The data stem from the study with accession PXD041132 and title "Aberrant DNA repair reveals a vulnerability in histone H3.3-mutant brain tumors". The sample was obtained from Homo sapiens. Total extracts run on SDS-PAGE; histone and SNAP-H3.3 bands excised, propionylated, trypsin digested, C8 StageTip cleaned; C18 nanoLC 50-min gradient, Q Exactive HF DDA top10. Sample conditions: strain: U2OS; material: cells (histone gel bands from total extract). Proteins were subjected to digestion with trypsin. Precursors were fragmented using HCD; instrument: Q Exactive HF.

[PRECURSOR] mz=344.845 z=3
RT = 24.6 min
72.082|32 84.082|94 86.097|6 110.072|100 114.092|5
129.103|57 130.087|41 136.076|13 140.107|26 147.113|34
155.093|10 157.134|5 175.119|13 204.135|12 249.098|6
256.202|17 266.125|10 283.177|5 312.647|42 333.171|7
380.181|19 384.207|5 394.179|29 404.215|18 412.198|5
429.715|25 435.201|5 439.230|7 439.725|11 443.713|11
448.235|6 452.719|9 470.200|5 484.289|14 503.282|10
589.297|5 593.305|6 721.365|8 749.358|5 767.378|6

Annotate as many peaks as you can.
y1 +K 147.11
y4^2 +RYV 283.18
y6^2 +SD 384.21
y7^2 +Q 448.24
b2 +HQ 266.13
b5^2 +SDR 312.65
b6^2 +Y 394.18
b7^2 +V 443.71
y1-H2O 129.10
y1-NH3 130.09
y7-H2O^2 439.23
y7-NH3^2 439.73
b2-NH3 249.10
b7-NH3^2 435.20
imm V 72.08
imm K-NH3 84.08
imm H 110.07
imm Y 136.08

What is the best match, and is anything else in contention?
HQSDRYVK 99%

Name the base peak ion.
m/z 110.072: imm H, the immonium ion of histidine.

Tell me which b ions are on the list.
b2, b5, b6 and b7.